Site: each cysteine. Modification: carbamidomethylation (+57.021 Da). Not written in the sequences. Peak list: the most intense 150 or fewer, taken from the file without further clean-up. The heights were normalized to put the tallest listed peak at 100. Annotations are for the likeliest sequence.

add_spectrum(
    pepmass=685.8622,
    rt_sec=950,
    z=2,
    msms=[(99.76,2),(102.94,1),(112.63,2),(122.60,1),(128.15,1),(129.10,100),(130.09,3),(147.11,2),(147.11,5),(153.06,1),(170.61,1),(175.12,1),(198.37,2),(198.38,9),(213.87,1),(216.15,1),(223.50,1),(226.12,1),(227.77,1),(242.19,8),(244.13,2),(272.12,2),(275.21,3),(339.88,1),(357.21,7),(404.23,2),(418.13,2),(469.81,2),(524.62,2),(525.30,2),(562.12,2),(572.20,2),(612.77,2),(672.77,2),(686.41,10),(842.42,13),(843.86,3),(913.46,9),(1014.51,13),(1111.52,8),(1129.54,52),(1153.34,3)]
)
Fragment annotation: [(147.11, "y1 +K"), (275.21, "y2 +K"), (525.30, "y4 +SY"), (842.42, "y7 +TSE"), (913.46, "y8 +A"), (1014.51, "y9 +T"), (1129.54, "y10 +D"), (242.19, "b2 +LK"), (357.21, "b3 +D"), (129.10, "y1-H2O"), (130.09, "y1-NH3"), (1111.52, "y10-H2O"), (244.13, "int. KD")]
Peptide: LKDTATSESYKK
Estimated probability: 99%
Chemical formula: C59H99N15O22 | Calculated monoisotopic mass: 1369.7089 Da | Error: +0.7 ppm | Intensity explained: 78% | Backbone bonds with an ion: 7 of 11 | Protein match: Reticulocalbin-3 (A0A3Q0KPD3) | Protein's organism: Schistosoma mansoni | Measured neutral mass: 1369.710 Da

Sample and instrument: Species sampled: Schistosoma mansoni. Sample details: material: esophageal fragment; time: adult, 45 days after mouse infection. Enzymatic digestion was performed using trypsin.